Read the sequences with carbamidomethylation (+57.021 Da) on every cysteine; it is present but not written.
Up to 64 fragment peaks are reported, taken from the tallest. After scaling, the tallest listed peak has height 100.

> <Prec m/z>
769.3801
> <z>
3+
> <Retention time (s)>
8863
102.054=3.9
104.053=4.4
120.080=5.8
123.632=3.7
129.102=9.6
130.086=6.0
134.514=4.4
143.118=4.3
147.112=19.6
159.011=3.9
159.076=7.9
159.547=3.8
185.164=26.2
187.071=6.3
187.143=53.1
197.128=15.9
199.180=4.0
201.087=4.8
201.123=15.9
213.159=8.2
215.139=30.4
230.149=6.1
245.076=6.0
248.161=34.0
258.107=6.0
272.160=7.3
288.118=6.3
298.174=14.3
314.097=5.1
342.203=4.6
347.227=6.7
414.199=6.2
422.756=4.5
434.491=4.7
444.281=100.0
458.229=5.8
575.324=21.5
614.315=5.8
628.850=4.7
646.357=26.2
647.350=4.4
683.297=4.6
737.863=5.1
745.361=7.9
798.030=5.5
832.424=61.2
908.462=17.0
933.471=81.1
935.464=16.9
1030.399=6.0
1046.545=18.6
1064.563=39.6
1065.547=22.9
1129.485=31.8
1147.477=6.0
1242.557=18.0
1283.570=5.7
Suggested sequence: VLEGNTMADESLITGEAMPVTK
Estimated confidence: 99%
Next best: none
Modifications: none
Calculated mass: 2305.1181 Da
Matched intensity: 80%
Bond coverage: 14 of 21
Source protein: Copper-transporting ATPase 2 (ATP7B, P35670)
Location: 845-866
Protein's organism: Homo sapiens
Measured neutral mass: 2305.118 Da
Residues whose order the peaks leave open: V1-L2, G4-T6, A8-S11, G15-E16
Annotated peaks: 147.11: y1; 248.16: y2; 347.23: y3; 444.28: y4; 575.32: y5; 646.36: y6; 832.42: y8; 933.47: y9; 1046.55: y10; 213.16: b2; 342.20: b3; 614.32: b6; 745.36: b7; 1147.48: b11; 129.10: y1-H2O; 130.09: y1-NH3; 230.15: y2-H2O; 458.23: y9-H2O(2+); 1129.49: b11-H2O; 1242.56: b12-H2O; 185.16: a2; 159.08: int. TG; 187.07: int. EG; 187.14: int. IT-CO; 197.13: int. PV; 201.09: int. EA; 201.12: int. SL; 215.14: int. IT; 245.08: int. DE; 258.11: int. GEA; 272.16: int. ITG; 288.12: int. TGE; 298.17: int. PVT; 414.20: int. LEGN; 102.05: imm E; 104.05: imm M

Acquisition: Organism(s): Homo sapiens. Recorded for this sample: method: Q Exactive, LC-MS/MS. The proteins were cleaved with trypsin. Ion dissociation was performed by HCD.